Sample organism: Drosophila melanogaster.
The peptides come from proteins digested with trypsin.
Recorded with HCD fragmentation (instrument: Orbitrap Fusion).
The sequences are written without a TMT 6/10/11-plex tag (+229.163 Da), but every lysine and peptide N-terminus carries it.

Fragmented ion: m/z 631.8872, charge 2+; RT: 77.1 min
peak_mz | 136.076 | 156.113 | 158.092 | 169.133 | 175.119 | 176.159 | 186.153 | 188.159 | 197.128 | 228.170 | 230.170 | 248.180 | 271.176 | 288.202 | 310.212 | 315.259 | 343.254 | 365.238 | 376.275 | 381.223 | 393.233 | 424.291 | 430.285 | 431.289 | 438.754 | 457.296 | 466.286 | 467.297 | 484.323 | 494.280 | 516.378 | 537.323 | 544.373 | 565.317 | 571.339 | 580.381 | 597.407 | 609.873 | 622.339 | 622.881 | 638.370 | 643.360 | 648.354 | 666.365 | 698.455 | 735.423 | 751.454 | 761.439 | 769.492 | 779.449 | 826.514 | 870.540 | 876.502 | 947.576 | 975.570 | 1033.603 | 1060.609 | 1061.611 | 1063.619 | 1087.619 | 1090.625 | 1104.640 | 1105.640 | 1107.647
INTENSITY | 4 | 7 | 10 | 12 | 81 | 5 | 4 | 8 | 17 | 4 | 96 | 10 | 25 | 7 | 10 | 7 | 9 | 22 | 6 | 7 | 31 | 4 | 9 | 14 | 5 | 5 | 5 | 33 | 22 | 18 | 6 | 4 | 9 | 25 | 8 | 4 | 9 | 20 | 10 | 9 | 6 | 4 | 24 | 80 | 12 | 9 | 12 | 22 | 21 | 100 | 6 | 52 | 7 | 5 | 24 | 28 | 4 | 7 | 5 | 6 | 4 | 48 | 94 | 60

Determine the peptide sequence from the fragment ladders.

Precursor: m/z 631.8872; charge: 2+; neutral mass: 1261.760 Da.

y series, read from the C-terminus, starting from water plus a proton (19.018):
y1 175.119: +156.101 = R
y2 288.202: +113.083 = L/I
y4 484.323: +196.121 = tentatively P + V, order unknown
y5 597.407: +113.084 = L/I
y6 698.455: +101.048 = T
y7 769.492: +71.037 = A
y8 870.540: +101.048 = T
Taking the last y ion from MH+ leaves 392.23 = Y with the terminal +229.16

The b series is read from the N-terminus and starts from a proton (1.007):
b1 393.233: +392.226 = Y with the terminal +229.16
b2 494.280: +101.047 = T
b3 565.317: +71.037 = A
b4 666.365: +101.048 = T
b5 779.449: +113.084 = L/I
b6 876.502: +97.053 = P
b7 975.570: +99.068 = V
MH+ minus water minus the last b ion: 269.19 = tentatively L/I + R, order unknown

The peptide comes out as YTATLPVLR, calculated mass 1261.760 Da. The masses do not tell L from I, so that choice is not read from the ladders.

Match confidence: secure
Peak assignments: 136.076 [imm. Y] | 158.092 [y1-NH3] | 169.133 [int. PV-CO] | 175.119 [y1] | 197.128 [int. PV] | 230.170 [cleaved tag] | 271.176 [y2-NH3] | 288.202 [y2] | 310.212 [int. LPV] | 365.238 [a1] | 393.233 [b1] | 466.286 [a2] | 467.297 [y4-NH3] | 484.323 [y4] | 494.280 [b2] | 537.323 [a3] | 565.317 [b3] | 580.381 [y5-NH3] | 597.407 [y5] | 622.881 [prec-H2O 2+] | 638.370 [a4] | 648.354 [b4-H2O] | 666.365 [b4] | 698.455 [y6] | 751.454 [a5] | 761.439 [b5-H2O] | 769.492 [y7] | 779.449 [b5] | 870.540 [y8] | 876.502 [b6] | 947.576 [a7] | 975.570 [b7]